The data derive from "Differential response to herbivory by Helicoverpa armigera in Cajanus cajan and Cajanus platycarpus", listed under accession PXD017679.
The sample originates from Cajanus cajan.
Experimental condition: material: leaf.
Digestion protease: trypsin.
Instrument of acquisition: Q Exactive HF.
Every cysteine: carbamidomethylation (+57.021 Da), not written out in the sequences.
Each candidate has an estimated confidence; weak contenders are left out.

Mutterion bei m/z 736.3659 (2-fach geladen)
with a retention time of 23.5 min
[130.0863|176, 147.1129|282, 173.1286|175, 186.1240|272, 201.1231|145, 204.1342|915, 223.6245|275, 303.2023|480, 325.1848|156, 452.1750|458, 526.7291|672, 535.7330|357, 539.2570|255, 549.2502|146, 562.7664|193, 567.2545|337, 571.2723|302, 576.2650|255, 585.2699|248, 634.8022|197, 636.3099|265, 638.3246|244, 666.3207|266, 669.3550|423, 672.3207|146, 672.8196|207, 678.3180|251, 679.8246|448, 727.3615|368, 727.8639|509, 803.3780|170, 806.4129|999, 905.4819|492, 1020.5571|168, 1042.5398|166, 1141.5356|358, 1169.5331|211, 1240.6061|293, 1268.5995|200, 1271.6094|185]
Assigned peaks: -
Candidates: unidentified